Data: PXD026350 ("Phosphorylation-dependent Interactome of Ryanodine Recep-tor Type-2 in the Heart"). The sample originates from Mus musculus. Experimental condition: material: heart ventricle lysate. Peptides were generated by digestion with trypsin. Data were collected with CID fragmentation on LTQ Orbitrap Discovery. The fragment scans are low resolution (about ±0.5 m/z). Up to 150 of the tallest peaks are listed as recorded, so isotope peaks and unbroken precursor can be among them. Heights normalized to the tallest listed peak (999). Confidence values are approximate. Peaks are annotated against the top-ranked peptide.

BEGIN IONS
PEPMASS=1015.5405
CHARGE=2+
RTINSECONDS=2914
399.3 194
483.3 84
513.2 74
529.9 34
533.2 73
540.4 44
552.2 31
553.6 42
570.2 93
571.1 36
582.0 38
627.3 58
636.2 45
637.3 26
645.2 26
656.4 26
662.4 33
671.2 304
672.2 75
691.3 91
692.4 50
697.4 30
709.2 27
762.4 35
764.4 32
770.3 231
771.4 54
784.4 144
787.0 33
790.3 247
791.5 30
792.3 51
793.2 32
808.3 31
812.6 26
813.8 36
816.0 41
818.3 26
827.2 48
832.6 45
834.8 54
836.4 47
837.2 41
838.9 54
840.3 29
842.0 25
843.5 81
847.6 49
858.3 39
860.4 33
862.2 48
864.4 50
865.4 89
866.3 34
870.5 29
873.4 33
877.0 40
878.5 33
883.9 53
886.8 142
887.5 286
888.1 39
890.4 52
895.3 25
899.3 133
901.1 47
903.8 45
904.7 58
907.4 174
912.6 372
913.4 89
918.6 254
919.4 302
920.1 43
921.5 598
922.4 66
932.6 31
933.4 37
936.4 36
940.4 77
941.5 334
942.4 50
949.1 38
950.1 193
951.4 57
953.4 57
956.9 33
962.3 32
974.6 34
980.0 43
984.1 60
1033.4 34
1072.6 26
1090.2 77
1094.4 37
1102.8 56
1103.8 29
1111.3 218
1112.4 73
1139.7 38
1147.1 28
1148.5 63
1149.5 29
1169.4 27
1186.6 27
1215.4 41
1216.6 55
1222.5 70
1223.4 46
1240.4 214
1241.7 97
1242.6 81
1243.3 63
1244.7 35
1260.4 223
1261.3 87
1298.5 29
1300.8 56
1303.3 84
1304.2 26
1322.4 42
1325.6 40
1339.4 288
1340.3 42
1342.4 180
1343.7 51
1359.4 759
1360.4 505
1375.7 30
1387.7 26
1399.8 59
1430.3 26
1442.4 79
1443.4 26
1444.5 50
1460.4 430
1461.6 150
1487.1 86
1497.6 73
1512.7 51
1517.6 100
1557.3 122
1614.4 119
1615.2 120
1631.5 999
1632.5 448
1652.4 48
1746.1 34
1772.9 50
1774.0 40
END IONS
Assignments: y4+ at 399.3, y5+ +N at 513.2, y6+ +G at 570.2, y7+ +T at 671.2, y8+ +V at 770.3, y10+ +GL at 940.4, y12+ +NG at 1111.3, y13+ +E at 1240.4, y14+ +V at 1339.4, y17++ +KAM[Oxidation] at 843.5, y18++ +S at 886.8, b6+ at 691.3, b7+ +V at 790.3, b8+ +E at 919.4, b9+ +N at 1033.4, b10+ +G at 1090.2, b12+ +GL at 1260.4, b13+ +V at 1359.4, b14+ +T at 1460.4, b15+ +G at 1517.6, b16+ +N at 1631.5, b18++ +PL at 921.5, y12-NH3+ at 1094.4, y13-H2O+ at 1222.5, b12-NH3+ at 1243.3, b13-NH3+ at 1342.4, b14-H2O+ at 1442.4, b16-NH3+ at 1614.4, y6+ iso1 at 571.1, y7+ iso1 at 672.2, b6+ iso1 at 692.4, y8+ iso1 at 771.4, b7+ iso1 at 791.5, y12+ iso1 at 1112.4, b12+ iso1 at 1261.3, y14+ iso1 at 1340.3, b13+ iso1 at 1360.4, b16-NH3+ iso1 at 1615.2, b16+ iso1 at 1632.5
Possible identities:
1. [Carbamidomethyl]-SISKAM[Oxidation]VENGGLVTGNPLGI 70%
Neutral mass: 2029.066 Da